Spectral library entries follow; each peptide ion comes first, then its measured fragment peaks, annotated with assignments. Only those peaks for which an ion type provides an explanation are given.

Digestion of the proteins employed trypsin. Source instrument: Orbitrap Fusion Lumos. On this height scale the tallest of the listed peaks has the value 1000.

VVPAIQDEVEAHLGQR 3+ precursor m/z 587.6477
1562.786/1000 (y14)
1465.735/360 (y13)
1394.696/453 (y12)
1281.616/674 (y11)
1264.598/736 (y11-NH3)
1153.558/886 (y10)
1038.528/386 (y9)
1020.517/56 (y9-H2O)
951.521/51 (b9)
909.488/304 (y8)
810.420/518 (y7)
681.377/479 (y6)
654.309/95 (internal PAIQDE)
632.309/96 (y11-H2O 2+)
610.341/454 (y5)
525.269/69 (internal PAIQD)
473.284/259 (y4)
410.239/74 (internal PAIQ)
360.200/271 (y3)
282.182/147 (internal PAI)
245.076/52 (internal DE)
244.093/60 (internal QD)
242.150/62 (internal IQ)
199.144/118 (b2)
175.119/134 (y1)
171.149/315 (a2)
169.097/424 (internal PA)
Certainty: secure

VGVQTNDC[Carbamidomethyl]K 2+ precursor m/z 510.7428
921.404/1000 (y8)
765.323/360 (y6)
748.292/571 (y6-NH3)
747.310/203 (y6-H2O)
637.257/800 (y5)
536.206/169 (y4)
374.157/250 (y6-H2O 2+)
307.143/583 (y2)
157.097/379 (b2)
147.112/695 (y1)
133.043/150 (immonium C(cam))
130.086/184 (y1-NH3)
129.102/976 (a2)
101.071/133 (immonium Q)
Certainty: secure

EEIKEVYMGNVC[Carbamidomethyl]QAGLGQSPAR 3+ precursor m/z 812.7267
1193.540/127 (b10)
1176.527/83 (b10-NH3)
1144.543/622 (y11)
1127.511/135 (y11-NH3)
1079.493/95 (b9)
1022.483/85 (b8)
984.510/486 (y10)
967.488/191 (y10-NH3)
891.437/89 (b7)
873.425/89 (b7-H2O)
856.461/664 (y9)
785.419/1000 (y8)
768.390/71 (y8-NH3)
728.386/231 (b6)
710.372/68 (b6-H2O)
629.312/79 (b5)
615.318/625 (y6)
611.300/121 (b5-H2O)
430.240/161 (y4)
343.208/94 (y3)
326.181/153 (y3-NH3)
289.096/90 (internal C[Carbamidomethyl]Q)
259.092/129 (b2)
186.086/148 (internal GQ)
175.118/133 (y1)
158.090/149 (y1-NH3)
Certainty: secure

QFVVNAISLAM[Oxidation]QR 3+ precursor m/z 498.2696
721.364/953 (y6)
659.353/238 (b6)
657.366/1000 (y6-CH4SO)
642.327/381 (b6-NH3)
641.338/149 (b6-H2O)
634.331/135 (y5)
588.313/110 (b5)
521.249/391 (y4)
457.251/346 (b4-NH3)
450.211/139 (y3)
386.211/91 (y3-CH4SO)
375.204/153 (b3)
358.175/91 (b3-NH3)
313.185/81 (internal VVN)
299.171/67 (internal NAI)
276.135/102 (b2)
175.119/257 (y1)
Certainty: secure